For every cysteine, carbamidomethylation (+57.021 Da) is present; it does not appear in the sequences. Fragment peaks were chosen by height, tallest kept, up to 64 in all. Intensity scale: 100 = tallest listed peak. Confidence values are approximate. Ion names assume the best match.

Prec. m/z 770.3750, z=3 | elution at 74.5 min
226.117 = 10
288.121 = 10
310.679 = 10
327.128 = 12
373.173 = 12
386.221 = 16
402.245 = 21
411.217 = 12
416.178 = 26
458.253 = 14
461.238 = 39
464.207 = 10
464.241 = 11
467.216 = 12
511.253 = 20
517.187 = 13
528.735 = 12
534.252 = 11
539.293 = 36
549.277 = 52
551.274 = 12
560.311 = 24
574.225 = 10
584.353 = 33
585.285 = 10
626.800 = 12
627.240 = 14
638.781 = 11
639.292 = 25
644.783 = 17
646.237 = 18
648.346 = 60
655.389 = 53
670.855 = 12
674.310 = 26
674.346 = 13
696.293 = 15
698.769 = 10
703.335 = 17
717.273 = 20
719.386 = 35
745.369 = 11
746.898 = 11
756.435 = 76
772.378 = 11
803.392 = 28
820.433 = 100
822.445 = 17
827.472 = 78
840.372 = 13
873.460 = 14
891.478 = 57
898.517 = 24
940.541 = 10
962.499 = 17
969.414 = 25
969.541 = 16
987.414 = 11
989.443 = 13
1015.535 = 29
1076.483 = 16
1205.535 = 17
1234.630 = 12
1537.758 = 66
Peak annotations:
y4 402.245
y5 +M[Oxidation] 549.277
y6 +V 648.346
y7 +A 719.386
y8 +T 820.433
y9 +A 891.478
y10 +A 962.499
b4 461.238
b5 +V 560.311
b6 +N 674.346
b7 +E 803.392
b9 +EG 989.443
b10 +S 1076.483
b11 +E 1205.535
y6-CH4SO 584.353
y7-CH4SO 655.389
y8-CH4SO 756.435
y9-CH4SO 827.472
y9-H2O 873.460
y11-CH4SO 969.541
y11-H2O 1015.535
Ranked matches:
#1 AFLEVNEEGSEAAAATAVM[Oxidation]AVGR	99%
Theoretical neutral mass: 2308.1005 Da
Precursor mass error: +1.1 ppm
Matched intensity: 53%
Bond coverage: 14 of 22
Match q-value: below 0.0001
Observed mass: 2308.103 Da

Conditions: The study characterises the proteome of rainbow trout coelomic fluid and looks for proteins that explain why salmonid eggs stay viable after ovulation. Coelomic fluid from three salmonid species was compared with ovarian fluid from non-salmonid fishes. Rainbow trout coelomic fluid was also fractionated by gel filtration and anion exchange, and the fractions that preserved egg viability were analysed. Proteins were cut into peptides with trypsin. MS used: timsTOF Pro.